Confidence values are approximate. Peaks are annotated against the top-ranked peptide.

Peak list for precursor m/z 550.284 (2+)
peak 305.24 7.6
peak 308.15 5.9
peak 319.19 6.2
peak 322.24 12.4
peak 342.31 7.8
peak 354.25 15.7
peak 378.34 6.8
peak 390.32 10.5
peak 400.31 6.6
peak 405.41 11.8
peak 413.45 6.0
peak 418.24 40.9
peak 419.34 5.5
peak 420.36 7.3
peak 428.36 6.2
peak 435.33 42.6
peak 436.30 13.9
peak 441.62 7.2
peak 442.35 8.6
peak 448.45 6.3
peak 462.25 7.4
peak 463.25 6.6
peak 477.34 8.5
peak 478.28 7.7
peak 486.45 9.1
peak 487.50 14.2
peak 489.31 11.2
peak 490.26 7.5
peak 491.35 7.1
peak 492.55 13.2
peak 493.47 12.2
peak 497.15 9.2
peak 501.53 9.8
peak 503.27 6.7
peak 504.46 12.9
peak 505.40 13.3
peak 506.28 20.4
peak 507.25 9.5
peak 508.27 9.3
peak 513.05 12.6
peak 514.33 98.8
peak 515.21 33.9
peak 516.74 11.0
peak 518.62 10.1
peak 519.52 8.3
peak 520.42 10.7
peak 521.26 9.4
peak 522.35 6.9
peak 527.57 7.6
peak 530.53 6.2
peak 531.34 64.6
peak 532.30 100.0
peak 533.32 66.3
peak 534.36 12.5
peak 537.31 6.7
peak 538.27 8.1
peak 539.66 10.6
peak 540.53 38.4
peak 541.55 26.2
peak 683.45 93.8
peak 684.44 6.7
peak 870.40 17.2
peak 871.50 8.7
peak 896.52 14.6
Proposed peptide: no peptide assigned

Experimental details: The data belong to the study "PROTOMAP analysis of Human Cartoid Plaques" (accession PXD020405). Sample origin: Homo sapiens. Conditions of this sample: material: carotid atherosclerotic plaque tissue; clinical group: carotid atherosclerosis; method: SDS-PAGE in-gel tryptic digest, label-free LC-MS/MS; fraction: gel band 6. The proteins were cleaved with trypsin. Precursor fragmentation: CID. Fragment tolerance: 0.5 m/z.